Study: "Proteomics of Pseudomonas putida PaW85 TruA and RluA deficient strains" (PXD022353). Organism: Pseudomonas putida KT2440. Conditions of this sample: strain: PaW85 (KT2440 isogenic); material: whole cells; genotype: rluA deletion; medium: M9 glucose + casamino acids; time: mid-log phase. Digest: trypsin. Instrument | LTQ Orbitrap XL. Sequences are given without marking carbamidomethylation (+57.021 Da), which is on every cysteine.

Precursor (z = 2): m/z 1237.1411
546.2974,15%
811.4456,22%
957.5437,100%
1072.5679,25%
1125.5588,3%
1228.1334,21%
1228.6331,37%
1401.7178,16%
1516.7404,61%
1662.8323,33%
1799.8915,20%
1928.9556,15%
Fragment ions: 546.2974 [y5] | 957.5437 [y9] | 1072.5679 [y10] | 1662.8323 [y15] | 1799.8915 [y16] | 1928.9556 [y17] | 811.4456 [b7] | 1125.5588 [b10] | 1401.7178 [b12] | 1516.7404 [b13] | 1228.1334 [precursor-H2O++] | 1228.6331 [precursor-NH3++]
Top hit: GKLFVEHGQEIYN[+0.9840]GQIIGLNSR
Confidence: 90%
Close rivals: -
Modified residues: deamidation on N13
Precursor mass error: -3.4 ppm
Share of listed intensity explained: 100%
Backbone bonds with an ion: 7 of 21
Protein: Large ribosomal subunit assembly factor BipA (typA, Q88CY5)
Position in protein: 508-529
Protein's organism: Pseudomonas putida
Order not shown by the fragments: G1-V5, G8-E10, I11-Y12, G14-I17, G18-R22